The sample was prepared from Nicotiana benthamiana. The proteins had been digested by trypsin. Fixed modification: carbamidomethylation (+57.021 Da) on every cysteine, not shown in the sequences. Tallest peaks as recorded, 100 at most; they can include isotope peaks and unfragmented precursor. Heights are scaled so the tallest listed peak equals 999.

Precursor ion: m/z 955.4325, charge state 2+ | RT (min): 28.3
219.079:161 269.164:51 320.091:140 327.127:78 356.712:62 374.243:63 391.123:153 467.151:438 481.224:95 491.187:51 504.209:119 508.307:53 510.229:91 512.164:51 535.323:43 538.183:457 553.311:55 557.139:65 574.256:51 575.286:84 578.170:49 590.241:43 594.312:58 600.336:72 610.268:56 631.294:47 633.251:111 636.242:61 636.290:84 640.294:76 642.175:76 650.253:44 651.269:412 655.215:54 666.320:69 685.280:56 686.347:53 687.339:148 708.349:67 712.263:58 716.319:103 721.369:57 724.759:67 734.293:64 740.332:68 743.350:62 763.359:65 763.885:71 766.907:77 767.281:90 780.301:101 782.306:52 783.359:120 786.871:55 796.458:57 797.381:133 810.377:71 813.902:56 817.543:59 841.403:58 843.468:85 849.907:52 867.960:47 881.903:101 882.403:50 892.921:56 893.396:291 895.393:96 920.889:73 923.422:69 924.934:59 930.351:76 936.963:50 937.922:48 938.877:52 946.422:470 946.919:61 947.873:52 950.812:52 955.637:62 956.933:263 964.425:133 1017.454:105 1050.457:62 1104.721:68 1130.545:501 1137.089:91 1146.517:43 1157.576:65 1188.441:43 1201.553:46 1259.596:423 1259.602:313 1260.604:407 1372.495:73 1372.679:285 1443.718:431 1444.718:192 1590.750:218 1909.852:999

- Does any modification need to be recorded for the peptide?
  Yes, the following: oxidation on M14.

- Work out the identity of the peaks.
  - 467.15: y4
- 538.18: y5
- 651.27: y6
- 780.30: y7
- 893.40: y8
- 964.43: y9
- 553.31: b5
- 783.36: b7
- 946.42: b8
- 1017.45: b9
- 1130.55: b10
- 1259.60: b11
- 1372.68: b12
- 1443.72: b13
- 1590.75: b14
- 881.90: b16++
- 633.25: y6-H2O
- 786.87: b14-H2O++
- 1909.85: precursor
- 219.08: int. AM[+15.9949]
- 320.09: int. M[+15.9949]GD
- 882.40: b16++ M+1
- 1260.60: b11 M+1
- 1444.72: b13 M+1

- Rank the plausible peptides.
  GPIERDDYALELAM[+15.9949]GDE [99%]

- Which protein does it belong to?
  LOW QUALITY PROTEIN: ferredoxin-A (LOC104232181, A0A1U7XAY4, Nicotiana sylvestris), residues 89 to 105; it is shared, with other genes numbering 2.

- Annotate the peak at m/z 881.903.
  m/z: 881.903 | Ion: b16++ | Description: the first 16 residues (GPIERDDYALELAMGD), charge 2+